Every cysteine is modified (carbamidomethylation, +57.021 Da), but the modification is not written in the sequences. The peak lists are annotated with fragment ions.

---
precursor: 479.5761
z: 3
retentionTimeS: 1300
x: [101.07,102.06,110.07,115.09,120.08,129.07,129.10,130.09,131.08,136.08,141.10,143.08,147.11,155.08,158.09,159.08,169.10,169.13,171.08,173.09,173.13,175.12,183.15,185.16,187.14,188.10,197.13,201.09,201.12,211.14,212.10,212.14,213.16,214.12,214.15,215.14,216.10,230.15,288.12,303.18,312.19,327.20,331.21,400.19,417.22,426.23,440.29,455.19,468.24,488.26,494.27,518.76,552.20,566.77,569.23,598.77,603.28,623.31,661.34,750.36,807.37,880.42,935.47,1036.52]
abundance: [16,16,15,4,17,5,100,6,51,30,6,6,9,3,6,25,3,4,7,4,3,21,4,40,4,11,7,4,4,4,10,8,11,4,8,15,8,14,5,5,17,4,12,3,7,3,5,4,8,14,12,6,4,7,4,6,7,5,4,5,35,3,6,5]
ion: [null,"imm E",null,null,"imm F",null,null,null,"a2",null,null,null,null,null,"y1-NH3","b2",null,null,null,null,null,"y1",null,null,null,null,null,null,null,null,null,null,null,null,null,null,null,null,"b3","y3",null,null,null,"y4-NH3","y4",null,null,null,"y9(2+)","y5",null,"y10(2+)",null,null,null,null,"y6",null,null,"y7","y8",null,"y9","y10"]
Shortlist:
1. SAEITKGFDANGAR [near certain, 99%]
Mods: none | Share of listed intensity explained: 34% | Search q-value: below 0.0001 | Neutral mass: 1435.706 Da | Order not shown by the fragments: S1-A2, G12-A13

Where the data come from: The specimen is from Phaeodactylum tricornutum. Conditions of this sample: material: cells. For digestion, trypsin was used. Tandem mass spectra were obtained on Q Exactive Plus.